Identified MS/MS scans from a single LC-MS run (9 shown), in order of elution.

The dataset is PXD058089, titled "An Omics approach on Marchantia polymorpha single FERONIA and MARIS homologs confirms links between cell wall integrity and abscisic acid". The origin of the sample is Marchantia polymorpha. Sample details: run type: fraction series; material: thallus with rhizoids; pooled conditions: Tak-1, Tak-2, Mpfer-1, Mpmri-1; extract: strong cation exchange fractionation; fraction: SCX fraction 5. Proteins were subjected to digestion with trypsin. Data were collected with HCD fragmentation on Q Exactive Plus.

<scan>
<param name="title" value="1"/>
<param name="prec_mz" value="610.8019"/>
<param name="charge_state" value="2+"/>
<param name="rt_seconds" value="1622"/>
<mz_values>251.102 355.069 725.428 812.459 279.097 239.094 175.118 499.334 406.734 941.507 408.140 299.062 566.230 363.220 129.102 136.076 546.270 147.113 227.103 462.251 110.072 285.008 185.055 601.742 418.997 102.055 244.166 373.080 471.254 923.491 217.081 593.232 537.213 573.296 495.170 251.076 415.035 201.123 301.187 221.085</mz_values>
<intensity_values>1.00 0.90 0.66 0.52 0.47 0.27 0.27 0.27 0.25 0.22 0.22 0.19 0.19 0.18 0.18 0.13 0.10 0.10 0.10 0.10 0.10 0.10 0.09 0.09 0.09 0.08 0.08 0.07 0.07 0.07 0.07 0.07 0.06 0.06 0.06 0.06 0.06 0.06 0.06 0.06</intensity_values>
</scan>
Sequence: DYESPEPVKR isolated at M+1 (99%)
Modifications: none; Cleavages seen: 5 of 9; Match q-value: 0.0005; Protein: ACT domain-containing protein (AXG93_1163s1170, A0A176VXT0); Protein positions: 246-255
Interpreted peaks: 175.118 = y1, 499.334 = y4, 725.428 = y6, 363.220 = y6^2+, 812.459 = y7, 406.734 = y7^2+, 941.507 = y8, 471.254 = y8^2+, 279.097 = b2, 408.140 = b3, 495.170 = b4, 923.491 = y8-H2O, 462.251 = y8-H2O^2+, 251.102 = a2, 217.081 = int ES, 227.103 = int PE, 102.055 = E immonium, 136.076 = Y immonium

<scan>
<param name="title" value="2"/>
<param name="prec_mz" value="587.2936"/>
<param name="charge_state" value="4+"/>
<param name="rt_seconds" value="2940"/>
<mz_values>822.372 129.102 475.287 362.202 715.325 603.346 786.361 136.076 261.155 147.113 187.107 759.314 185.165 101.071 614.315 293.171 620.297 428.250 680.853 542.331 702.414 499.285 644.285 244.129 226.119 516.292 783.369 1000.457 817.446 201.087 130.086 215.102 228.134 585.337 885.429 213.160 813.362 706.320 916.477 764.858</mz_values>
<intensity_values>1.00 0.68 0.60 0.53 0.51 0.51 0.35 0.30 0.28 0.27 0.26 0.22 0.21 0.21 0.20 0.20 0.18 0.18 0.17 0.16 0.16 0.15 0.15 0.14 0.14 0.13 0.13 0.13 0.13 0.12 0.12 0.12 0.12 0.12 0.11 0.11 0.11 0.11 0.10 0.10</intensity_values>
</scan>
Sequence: KAEVADGDVDKEGDVDVQITNK isolated at M+1 (99%)
Modifications: none; Cleavages seen: 14 of 21; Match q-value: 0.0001; Protein: SEC7 domain-containing protein (AXG93_2637s1050, A0A176VEI4); Protein positions: 489-510
Interpreted peaks: 147.113 = y1, 261.155 = y2, 362.202 = y3, 475.287 = y4, 603.346 = y5, 702.414 = y6, 817.446 = y7, 428.250 = b4, 499.285 = b5, 614.315 = b6, 786.361 = b8, 885.429 = b9, 1000.457 = b10, 715.325 = b14^2+, 764.858 = b15^2+, 822.372 = b16^2+, 129.102 = y1-H2O, 130.086 = y1-NH3, 244.129 = y2-NH3, 585.337 = y5-H2O, 293.171 = y5-H2O^2+, 620.297 = b12-H2O^2+, 706.320 = b14-H2O^2+, 813.362 = b16-H2O^2+, 187.107 = int DV-CO, 201.087 = int AE, 215.102 = int DV, 228.134 = int VQ, 101.071 = Q immonium

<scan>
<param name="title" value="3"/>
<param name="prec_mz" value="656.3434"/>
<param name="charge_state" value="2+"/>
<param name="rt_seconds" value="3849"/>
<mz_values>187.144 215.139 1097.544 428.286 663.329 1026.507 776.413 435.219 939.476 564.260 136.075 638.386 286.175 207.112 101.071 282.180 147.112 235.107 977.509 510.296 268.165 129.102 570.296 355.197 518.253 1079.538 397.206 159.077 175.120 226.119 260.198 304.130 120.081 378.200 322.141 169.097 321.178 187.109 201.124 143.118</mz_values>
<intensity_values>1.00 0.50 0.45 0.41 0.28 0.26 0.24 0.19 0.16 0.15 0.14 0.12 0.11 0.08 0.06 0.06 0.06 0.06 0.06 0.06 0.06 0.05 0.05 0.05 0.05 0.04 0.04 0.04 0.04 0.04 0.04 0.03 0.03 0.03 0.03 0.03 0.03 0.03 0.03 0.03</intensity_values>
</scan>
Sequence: TLASYIVEGGSSK (99%)
Modifications: none; Cleavages seen: 10 of 12; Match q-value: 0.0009; Protein: Uroporphyrinogen decarboxylase (AXG93_4461s1010, A0A176WS67); Protein positions: 213-225
Interpreted peaks: 147.112 = y1, 321.178 = y3, 378.200 = y4, 435.219 = y5, 564.260 = y6, 663.329 = y7, 776.413 = y8, 939.476 = y9, 1026.507 = y10, 1097.544 = y11, 215.139 = b2, 286.175 = b3, 129.102 = y1-H2O, 1079.538 = y11-H2O, 268.165 = b3-H2O, 355.197 = b4-H2O, 187.144 = a2, 159.077 = int AS, 304.130 = int ASY-H2O, 322.141 = int ASY, 136.075 = Y immonium

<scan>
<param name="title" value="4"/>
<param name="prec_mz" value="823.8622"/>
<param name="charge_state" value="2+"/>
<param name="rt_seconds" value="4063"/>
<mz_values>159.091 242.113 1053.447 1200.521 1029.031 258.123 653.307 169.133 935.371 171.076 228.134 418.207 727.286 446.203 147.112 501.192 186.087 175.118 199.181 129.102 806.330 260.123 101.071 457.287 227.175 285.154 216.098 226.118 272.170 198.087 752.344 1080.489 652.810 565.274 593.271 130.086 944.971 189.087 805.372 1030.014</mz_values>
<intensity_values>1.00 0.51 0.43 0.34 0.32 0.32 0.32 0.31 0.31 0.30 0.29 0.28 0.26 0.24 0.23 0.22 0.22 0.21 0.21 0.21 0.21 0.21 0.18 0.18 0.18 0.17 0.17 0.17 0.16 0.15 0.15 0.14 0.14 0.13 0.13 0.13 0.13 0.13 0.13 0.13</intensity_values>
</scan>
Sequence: STAWFTQPPEHETD isolated at M+1 (90%)
Modifications: none; Cleavages seen: 6 of 13; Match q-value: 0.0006; Protein: Uncharacterized protein (AXG93_107s1260, A0A176WJA8); Protein positions: 245-258
Interpreted peaks: 501.192 = y4, 727.286 = y6, 1053.447 = y9, 1200.521 = y10, 189.087 = b2, 260.123 = b3, 446.203 = b4, 593.271 = b5, 806.330 = y7-H2O, 935.371 = y8-NH3, 171.076 = b2-H2O, 242.113 = b3-H2O, 418.207 = a4, 565.274 = a5, 226.118 = int QP, 258.123 = int AW, 101.071 = Q immonium, 159.091 = W immonium

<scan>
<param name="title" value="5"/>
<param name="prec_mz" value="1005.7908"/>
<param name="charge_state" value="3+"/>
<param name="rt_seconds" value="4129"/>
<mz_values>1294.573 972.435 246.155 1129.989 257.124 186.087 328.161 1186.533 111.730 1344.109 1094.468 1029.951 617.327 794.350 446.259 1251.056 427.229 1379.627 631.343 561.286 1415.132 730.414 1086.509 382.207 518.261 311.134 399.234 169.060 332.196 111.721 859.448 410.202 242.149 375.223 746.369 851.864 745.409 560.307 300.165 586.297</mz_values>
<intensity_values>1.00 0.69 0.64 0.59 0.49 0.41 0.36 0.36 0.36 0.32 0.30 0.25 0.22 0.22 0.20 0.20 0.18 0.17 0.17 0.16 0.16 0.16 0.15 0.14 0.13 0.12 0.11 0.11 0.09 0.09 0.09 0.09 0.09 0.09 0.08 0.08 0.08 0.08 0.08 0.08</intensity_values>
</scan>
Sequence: GQAAVSELAEDGALDEEQDTGEGRPQDAR isolated at M+1 (99%)
Modifications: none; Cleavages seen: 14 of 28; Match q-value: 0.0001; Protein: DNA gyrase subunit A, chloroplastic/mitochondrial (AXG93_3218s1270, A0A176WHT3); Protein positions: 115-143
Interpreted peaks: 246.155 = y2, 586.297 = y5, 794.350 = y14^2+, 851.864 = y15^2+, 972.435 = y18^2+, 1029.951 = y19^2+, 1094.468 = y20^2+, 1129.989 = y21^2+, 1186.533 = y22^2+, 1251.056 = y23^2+, 1294.573 = y24^2+, 1344.109 = y25^2+, 1379.627 = y26^2+, 1415.132 = y27^2+, 186.087 = b2, 257.124 = b3, 328.161 = b4, 427.229 = b5, 169.060 = b2-NH3, 311.134 = b4-NH3, 410.202 = b5-NH3, 300.165 = a4, 399.234 = a5, 242.149 = int AAV

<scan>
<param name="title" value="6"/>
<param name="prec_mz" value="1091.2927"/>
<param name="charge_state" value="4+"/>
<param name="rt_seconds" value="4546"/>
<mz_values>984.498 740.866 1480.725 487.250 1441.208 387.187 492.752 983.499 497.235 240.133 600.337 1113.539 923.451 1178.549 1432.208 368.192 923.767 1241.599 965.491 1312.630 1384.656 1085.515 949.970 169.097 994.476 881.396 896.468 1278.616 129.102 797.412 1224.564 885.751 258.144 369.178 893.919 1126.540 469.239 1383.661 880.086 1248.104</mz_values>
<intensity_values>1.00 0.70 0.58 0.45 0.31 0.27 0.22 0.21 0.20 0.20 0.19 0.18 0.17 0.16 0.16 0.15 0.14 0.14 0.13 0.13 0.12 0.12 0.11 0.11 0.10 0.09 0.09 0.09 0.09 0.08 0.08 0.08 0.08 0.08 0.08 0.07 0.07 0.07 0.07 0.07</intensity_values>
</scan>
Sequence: EKEPEVIASPPTPAEQHNEKDNVDILPAAQEPTADLPQDK isolated at M+1 (90%)
Modifications: none; Cleavages seen: 14 of 39; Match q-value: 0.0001; Protein: Uncharacterized protein (MARPO_0081s0068, A0A2R6WKH0); Protein positions: 2991-3030
Interpreted peaks: 487.250 = y4, 600.337 = y5, 984.498 = y9, 492.752 = y9^2+, 1113.539 = y10, 1241.599 = y11, 1312.630 = y12, 1383.661 = y13, 1480.725 = y14, 740.866 = y14^2+, 797.412 = y15^2+, 258.144 = b2, 387.187 = b3, 896.468 = b8, 983.499 = b9, 885.751 = b24^3+, 1384.656 = b25^2+, 923.451 = b25^3+, 1441.208 = b26^2+, 1126.540 = b31^3+, 129.102 = y1-H2O, 469.239 = y4-H2O, 1224.564 = y11-NH3, 240.133 = b2-H2O, 369.178 = b3-H2O, 965.491 = b9-H2O, 1432.208 = b26-H2O^2+, 169.097 = int PA, 368.192 = int PAAQ, 497.235 = int PAAQE

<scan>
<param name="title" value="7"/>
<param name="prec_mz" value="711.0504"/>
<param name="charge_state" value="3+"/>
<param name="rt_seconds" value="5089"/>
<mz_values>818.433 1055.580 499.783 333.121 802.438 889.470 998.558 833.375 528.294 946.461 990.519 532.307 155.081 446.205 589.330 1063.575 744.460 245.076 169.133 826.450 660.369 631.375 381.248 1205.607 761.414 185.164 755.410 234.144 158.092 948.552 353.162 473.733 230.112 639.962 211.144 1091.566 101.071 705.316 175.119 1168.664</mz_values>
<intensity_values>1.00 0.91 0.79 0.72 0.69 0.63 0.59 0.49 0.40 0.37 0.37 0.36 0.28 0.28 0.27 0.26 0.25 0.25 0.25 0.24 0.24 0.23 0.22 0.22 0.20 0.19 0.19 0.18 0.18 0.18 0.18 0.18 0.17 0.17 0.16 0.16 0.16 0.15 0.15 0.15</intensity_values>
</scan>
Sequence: NAM[+15.9949]LPLVAVNTTAGTAAELTR isolated at M+1 (99%)
Modifications: oxidation on M3; Cleavages seen: 13 of 20; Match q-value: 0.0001; Protein: Alcohol dehydrogenase 4 (Mp_4g17380, A0AAF6BAU6); Protein positions: 239-259
Interpreted peaks: 175.119 = y1, 589.330 = y5, 660.369 = y6, 761.414 = y7, 818.433 = y8, 889.470 = y9, 990.519 = y10, 1091.566 = y11, 1205.607 = y12, 333.121 = b3, 446.205 = b4, 755.410 = b7, 826.450 = b8, 158.092 = a2, 230.112 = int TAG, 381.248 = int PLVA

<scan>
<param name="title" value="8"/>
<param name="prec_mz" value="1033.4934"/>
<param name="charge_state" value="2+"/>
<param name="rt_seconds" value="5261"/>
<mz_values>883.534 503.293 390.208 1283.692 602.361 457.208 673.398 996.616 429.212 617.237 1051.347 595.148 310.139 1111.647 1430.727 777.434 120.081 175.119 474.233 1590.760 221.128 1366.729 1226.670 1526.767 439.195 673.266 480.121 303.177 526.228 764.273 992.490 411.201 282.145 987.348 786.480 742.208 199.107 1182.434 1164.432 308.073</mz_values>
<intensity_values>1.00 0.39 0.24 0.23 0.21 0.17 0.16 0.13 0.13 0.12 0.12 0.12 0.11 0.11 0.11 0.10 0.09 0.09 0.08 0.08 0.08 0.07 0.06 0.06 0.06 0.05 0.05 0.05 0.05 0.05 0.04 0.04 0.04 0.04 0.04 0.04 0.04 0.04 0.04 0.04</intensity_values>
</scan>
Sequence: EPTFC[+57.0215]M[+15.9949]GDDIPLAVLSQR isolated at M+1 (99%)
Modifications: carbamidomethylation on C5 and oxidation on M6; Cleavages seen: 14 of 17; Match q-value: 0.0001; Protein: glutamate synthase (ferredoxin) (AXG93_3217s1470, A0A176VWF3); Protein positions: 600-617
Interpreted peaks: 175.119 = y1, 303.177 = y2, 390.208 = y3, 503.293 = y4, 602.361 = y5, 673.398 = y6, 786.480 = y7, 883.534 = y8, 996.616 = y9, 1111.647 = y10, 1226.670 = y11, 1283.692 = y12, 1430.727 = y13, 1590.760 = y14, 1182.434 = b10, 1366.729 = y13-CH4SO, 1526.767 = y14-CH4SO, 310.139 = b3-H2O, 457.208 = b4-H2O, 617.237 = b5-H2O, 764.273 = b6-H2O, 1051.347 = b9-H2O, 1164.432 = b10-H2O, 199.107 = a2, 308.073 = int C[+57.0215]M[+15.9949], 480.121 = int C[+57.0215]M[+15.9949]GD, 120.081 = F immonium

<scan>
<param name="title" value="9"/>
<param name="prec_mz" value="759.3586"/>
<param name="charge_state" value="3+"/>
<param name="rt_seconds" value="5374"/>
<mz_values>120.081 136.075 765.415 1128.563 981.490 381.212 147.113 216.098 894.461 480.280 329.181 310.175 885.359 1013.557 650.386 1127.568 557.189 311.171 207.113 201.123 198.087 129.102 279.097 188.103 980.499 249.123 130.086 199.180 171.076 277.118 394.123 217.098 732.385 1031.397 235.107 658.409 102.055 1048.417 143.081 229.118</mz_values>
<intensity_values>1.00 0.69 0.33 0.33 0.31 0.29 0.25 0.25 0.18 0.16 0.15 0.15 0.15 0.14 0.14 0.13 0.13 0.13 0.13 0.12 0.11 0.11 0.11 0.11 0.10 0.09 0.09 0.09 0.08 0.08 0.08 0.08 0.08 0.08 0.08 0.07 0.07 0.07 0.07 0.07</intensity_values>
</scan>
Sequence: NTIYDYDYVFSEN[+0.9840]GLVAYK isolated at M+1 (90%)
Modifications: deamidation on N13; Cleavages seen: 13 of 18
Interpreted peaks: 147.113 = y1, 310.175 = y2, 381.212 = y3, 480.280 = y4, 650.386 = y6, 765.415 = y7, 894.461 = y8, 981.490 = y9, 1128.563 = y10, 216.098 = b2, 329.181 = b3, 885.359 = b7, 1048.417 = b8, 129.102 = y1-H2O, 130.086 = y1-NH3, 198.087 = b2-H2O, 311.171 = b3-H2O, 1031.397 = b8-NH3, 188.103 = a2, 207.113 = int FS-CO, 217.098 = int FS-H2O, 235.107 = int FS, 279.097 = int YD, 394.123 = int DYD, 557.189 = int YDYD, 102.055 = E immonium, 120.081 = F immonium, 136.075 = Y immonium